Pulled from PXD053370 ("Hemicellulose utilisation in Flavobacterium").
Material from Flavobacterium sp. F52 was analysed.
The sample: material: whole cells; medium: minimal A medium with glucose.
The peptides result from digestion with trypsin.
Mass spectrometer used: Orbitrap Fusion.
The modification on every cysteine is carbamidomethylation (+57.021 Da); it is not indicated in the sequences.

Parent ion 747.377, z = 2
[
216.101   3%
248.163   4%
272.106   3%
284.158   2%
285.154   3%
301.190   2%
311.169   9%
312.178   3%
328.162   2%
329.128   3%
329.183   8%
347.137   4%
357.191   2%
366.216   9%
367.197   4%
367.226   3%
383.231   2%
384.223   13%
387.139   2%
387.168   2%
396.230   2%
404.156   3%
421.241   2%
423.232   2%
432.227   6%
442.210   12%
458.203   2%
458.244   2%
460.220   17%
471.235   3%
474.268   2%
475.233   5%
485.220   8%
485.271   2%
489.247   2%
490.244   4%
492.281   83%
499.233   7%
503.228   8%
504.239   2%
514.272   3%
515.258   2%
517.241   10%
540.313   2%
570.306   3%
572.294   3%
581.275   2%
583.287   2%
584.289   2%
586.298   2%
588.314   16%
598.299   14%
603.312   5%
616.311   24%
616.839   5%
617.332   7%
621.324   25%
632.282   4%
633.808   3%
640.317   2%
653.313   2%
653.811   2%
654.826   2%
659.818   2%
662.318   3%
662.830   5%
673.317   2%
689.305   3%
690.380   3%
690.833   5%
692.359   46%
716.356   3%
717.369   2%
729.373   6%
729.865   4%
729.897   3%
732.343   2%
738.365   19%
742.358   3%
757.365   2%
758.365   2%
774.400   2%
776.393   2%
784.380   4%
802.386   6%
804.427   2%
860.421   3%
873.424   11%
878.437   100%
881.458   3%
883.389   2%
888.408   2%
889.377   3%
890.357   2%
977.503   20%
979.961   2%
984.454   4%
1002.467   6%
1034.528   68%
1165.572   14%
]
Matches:
1. LGGTMGVWAEPFTK (high, 99%)
Chemical formula: C69H104N16O19S | Monoisotopic mass: 1492.7384 Da | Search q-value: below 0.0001 | Order taken from the database: P11-F12, T13-K14
Peak assignments:
248.163	y2
492.281	y4
621.324	y5
692.359	y6
878.437	y7
977.503	y8
1034.528	y9
1165.572	y10
583.287	y10++
633.808	y11++
662.318	y12++
690.833	y13++
329.183	b4
460.220	b5
517.241	b6
616.311	b7
802.386	b8
873.424	b9
1002.467	b10
474.268	y4-H2O
603.312	y5-H2O
860.421	y7-H2O
653.313	y12-H2O++
653.811	y12-NH3++
311.169	b4-H2O
442.210	b5-H2O
499.233	b6-H2O
598.299	b7-H2O
784.380	b8-H2O
984.454	b10-H2O
432.227	a5
489.247	a6
588.314	a7
738.365	precursor-H2O++
347.137	GGTM internal
357.191	VWA internal
387.168	WAE internal